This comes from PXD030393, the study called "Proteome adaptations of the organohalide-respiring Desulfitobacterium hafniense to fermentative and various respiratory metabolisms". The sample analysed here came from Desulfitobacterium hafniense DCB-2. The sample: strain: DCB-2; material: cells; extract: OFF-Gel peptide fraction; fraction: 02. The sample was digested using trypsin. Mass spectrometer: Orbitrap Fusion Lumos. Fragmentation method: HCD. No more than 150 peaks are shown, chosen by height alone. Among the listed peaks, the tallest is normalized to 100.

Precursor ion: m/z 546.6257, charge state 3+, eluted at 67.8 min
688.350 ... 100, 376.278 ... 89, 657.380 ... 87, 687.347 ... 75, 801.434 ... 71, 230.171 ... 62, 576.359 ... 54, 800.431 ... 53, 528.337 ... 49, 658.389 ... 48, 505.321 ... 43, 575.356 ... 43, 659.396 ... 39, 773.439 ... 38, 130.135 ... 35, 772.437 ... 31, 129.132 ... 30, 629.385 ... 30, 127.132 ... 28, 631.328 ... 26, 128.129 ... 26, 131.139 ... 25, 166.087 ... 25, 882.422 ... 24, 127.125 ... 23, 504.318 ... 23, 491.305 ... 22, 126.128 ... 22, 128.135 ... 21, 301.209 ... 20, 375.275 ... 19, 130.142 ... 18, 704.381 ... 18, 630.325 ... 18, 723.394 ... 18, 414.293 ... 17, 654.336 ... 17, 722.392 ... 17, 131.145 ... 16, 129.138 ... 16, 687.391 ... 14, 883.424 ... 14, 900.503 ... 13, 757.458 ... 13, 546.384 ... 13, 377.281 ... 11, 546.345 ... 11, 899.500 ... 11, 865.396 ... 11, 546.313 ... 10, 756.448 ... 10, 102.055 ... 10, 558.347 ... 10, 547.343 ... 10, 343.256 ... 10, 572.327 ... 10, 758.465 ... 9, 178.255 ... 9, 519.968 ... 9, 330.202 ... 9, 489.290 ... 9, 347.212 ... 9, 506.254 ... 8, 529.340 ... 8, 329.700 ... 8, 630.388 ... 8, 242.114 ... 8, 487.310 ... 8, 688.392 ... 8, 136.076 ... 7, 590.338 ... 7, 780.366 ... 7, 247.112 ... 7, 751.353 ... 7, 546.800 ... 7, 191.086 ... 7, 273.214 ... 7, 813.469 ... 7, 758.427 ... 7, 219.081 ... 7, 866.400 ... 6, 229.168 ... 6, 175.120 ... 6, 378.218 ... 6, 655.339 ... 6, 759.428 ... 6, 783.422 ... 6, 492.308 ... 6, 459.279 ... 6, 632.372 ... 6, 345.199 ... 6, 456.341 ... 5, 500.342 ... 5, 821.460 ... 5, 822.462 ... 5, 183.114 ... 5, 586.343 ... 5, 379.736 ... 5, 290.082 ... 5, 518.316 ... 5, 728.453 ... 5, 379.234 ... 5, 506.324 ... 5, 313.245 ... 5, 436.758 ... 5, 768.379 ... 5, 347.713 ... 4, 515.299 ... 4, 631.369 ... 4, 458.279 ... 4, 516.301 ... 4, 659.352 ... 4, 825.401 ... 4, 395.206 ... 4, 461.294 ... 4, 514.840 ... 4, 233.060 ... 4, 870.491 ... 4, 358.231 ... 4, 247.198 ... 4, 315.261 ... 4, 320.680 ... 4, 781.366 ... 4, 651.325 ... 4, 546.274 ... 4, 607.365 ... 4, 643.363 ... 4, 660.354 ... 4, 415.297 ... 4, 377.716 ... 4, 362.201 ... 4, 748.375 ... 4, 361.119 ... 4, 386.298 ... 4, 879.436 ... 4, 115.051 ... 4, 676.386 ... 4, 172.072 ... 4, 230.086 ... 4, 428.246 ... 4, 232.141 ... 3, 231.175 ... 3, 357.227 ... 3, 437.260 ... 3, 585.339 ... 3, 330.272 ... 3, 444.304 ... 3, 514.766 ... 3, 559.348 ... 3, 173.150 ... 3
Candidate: [+229.1629]-ALNEVGGNM[+31.9898]DK[+229.1629] - 0.90
Modifications: a TMT 6/10/11-plex tag on the N-terminus, dioxidation on M9 and a TMT 6/10/11-plex tag on K11
Bonds covered: 10 of 10
Source protein: Elongation factor Ts (tsf, B8FRG4)
Organism: Desulfitobacterium hafniense
Stretches of unproven order: none
Interpreted peaks:
102.055 E immonium
126.128 reporter
127.125 reporter
127.132 reporter
128.129 reporter
128.135 reporter
129.132 reporter
129.138 reporter
130.135 reporter
130.142 reporter
131.139 reporter
131.145 reporter
230.171 intact tag
231.175 intact tag 13C
273.214 a1
301.209 b1
376.278 y1
377.281 y1 13C
386.298 a2
414.293 b2
415.297 b2 13C
491.305 y2
492.308 y2 13C
500.342 a3
528.337 b3
529.340 b3 13C
629.385 a4
630.388 a4 13C
654.336 y3
655.339 y3 13C
657.380 b4
658.389 b4 13C
659.396 b4 13C2
728.453 a5
751.353 y4-NH3
756.448 b5
768.379 y4
813.469 b6
825.401 y5
865.396 y6-NH3
866.400 y6-NH3 13C
870.491 b7
882.422 y6
883.424 y6 13C